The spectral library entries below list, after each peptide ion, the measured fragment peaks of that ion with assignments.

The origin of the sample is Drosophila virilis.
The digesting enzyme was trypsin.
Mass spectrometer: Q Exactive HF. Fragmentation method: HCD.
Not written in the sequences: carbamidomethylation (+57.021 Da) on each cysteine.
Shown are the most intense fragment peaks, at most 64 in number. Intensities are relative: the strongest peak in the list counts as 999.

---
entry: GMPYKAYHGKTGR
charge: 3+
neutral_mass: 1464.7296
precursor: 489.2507
mz: [113.071, 117.678, 123.731, 129.102, 149.971, 161.074, 200.048, 207.046, 226.321, 233.129, 261.126, 273.716, 278.406, 303.405, 303.448, 336.051, 418.995, 426.563, 509.285, 518.302, 553.796, 590.820, 615.545, 639.343, 818.437, 889.464, 1023.378]
height: [999, 128, 144, 213, 114, 205, 260, 100, 124, 243, 101, 143, 133, 254, 522, 610, 250, 604, 548, 240, 124, 161, 117, 283, 206, 268, 125]
label: [null, null, null, null, null, "a2", null, null, null, null, null, null, null, null, null, null, null, "y11³⁺", "y9²⁺", "y5", null, "y10²⁺", null, "y11²⁺", "y7", "y8", null]
Est. probability: 99%

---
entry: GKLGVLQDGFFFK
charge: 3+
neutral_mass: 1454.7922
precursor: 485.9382
mz: [101.071, 103.022, 118.998, 120.081, 121.032, 123.736, 125.411, 127.033, 129.103, 133.086, 134.993, 136.012, 141.091, 142.041, 144.048, 147.113, 153.004, 159.102, 163.024, 164.731, 178.053, 186.124, 186.312, 199.133, 210.025, 214.155, 216.160, 242.152, 248.186, 257.033, 270.181, 270.696, 273.706, 275.143, 281.046, 281.196, 285.657, 294.180, 299.208, 303.418, 320.125, 327.201, 369.008, 398.276, 426.269, 427.301, 431.159, 435.713, 441.250, 442.259, 455.298, 467.759, 540.381, 568.379, 582.803, 645.340, 696.710, 760.368, 871.397]
height: [340, 189, 112, 999, 175, 99, 72, 361, 784, 179, 371, 82, 106, 79, 96, 185, 73, 173, 120, 79, 85, 367, 72, 79, 189, 120, 637, 95, 130, 169, 74, 357, 70, 459, 588, 126, 79, 685, 131, 664, 379, 104, 94, 138, 94, 111, 152, 121, 366, 105, 822, 370, 82, 248, 94, 487, 82, 702, 526]
label: ["Imm-Q", null, null, "Imm-F", null, null, null, null, "y1-H2O", null, null, null, null, null, null, "y1", null, null, null, null, null, "b2", null, null, null, null, null, null, null, null, "internal LGV", null, null, null, null, "b3-H2O", null, "y2", "b3", null, "internal DGF", null, null, "internal KLGV", null, "a5", null, "y7-H2O²⁺", "y3", null, "b5", null, null, "b6", null, "y5", null, "y6", "y7-NH3"]
Est. probability: 99%

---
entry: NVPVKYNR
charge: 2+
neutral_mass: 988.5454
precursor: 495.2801
mz: [70.066, 72.082, 85.012, 86.097, 108.744, 110.072, 120.081, 120.377, 129.102, 145.621, 157.097, 164.731, 169.098, 169.134, 175.119, 175.879, 178.054, 185.093, 186.124, 197.042, 197.129, 210.026, 214.118, 218.510, 303.410, 303.449, 388.725, 438.754, 451.239, 452.222, 493.559, 580.323, 679.391, 776.443]
height: [422, 93, 49, 83, 64, 119, 94, 57, 63, 49, 60, 65, 92, 211, 67, 52, 110, 81, 958, 71, 74, 51, 76, 68, 123, 121, 802, 50, 58, 74, 58, 347, 88, 999]
label: ["Imm-P", "Imm-V", null, null, null, null, null, null, null, null, null, null, null, "internal VP-CO", "y1", null, null, null, "a2", null, "internal VP", null, "b2", null, null, null, "y6²⁺", null, null, "y3", null, "y4", "y5", "y6"]
Est. probability: 99%

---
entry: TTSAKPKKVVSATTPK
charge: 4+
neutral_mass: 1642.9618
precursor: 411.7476
mz: [129.103, 130.087, 131.082, 147.113, 152.898, 157.097, 159.077, 161.092, 175.108, 185.093, 189.086, 200.140, 203.103, 216.013, 218.008, 219.027, 222.009, 226.155, 244.166, 303.419, 317.541, 320.712, 326.552, 343.702, 345.217, 354.249, 370.247, 371.242, 405.781, 420.766, 446.263, 447.274, 457.098, 457.374, 470.305, 481.297, 514.979, 517.298, 518.312, 552.387, 578.357, 578.866, 604.332, 642.402, 703.392, 802.463, 821.201, 930.558, 1145.833, 1300.681]
height: [999, 545, 143, 68, 25, 177, 112, 39, 319, 35, 26, 63, 159, 136, 131, 43, 30, 225, 461, 127, 45, 43, 37, 29, 33, 46, 67, 33, 52, 39, 67, 31, 32, 29, 61, 227, 52, 58, 33, 40, 164, 63, 425, 52, 200, 126, 32, 60, 32, 39]
label: ["y1-H2O", "y1-NH3", "internal SA-CO", "y1", null, null, "internal SA", "internal TS-CO", "a2", "b2-H2O", "internal TS", "internal AK", "b2", null, null, null, null, "y2-H2O", "y2", null, null, null, null, null, "y3", "internal KPK", null, null, null, null, "y4", null, null, null, null, "y14³⁺", "y15³⁺", "y5", null, "internal PKKVV", "y11²⁺", null, "y6", "y12²⁺", "y7", "y8", null, "y9", null, null]
Est. probability: 99%

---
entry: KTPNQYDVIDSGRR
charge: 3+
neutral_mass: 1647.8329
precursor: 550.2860
mz: [116.328, 118.998, 120.081, 129.103, 135.619, 137.581, 144.047, 160.042, 175.119, 176.020, 178.053, 196.563, 205.037, 210.026, 212.104, 212.139, 218.895, 225.042, 238.140, 239.095, 242.001, 299.062, 303.406, 303.446, 333.363, 336.037, 338.026, 339.036, 340.160, 394.059, 395.049, 396.058, 401.729, 415.030, 473.903, 475.272, 507.584, 540.773, 661.830, 710.357, 738.884, 760.877, 928.430]
height: [52, 61, 71, 999, 58, 55, 86, 72, 244, 93, 329, 57, 86, 516, 77, 70, 163, 92, 103, 227, 56, 86, 93, 185, 65, 237, 62, 140, 75, 91, 59, 88, 72, 84, 234, 235, 87, 79, 302, 932, 70, 227, 65]
label: [null, null, null, null, null, null, null, null, "y1", null, null, null, null, null, null, "b2-H2O", null, null, "y4²⁺", null, null, null, null, null, null, null, null, null, "internal PNQ", null, null, null, "y7²⁺", null, "y12³⁺", "y4", "y13³⁺", "y9²⁺", "y11²⁺", "y12²⁺", null, "y13²⁺", null]
Est. probability: 99%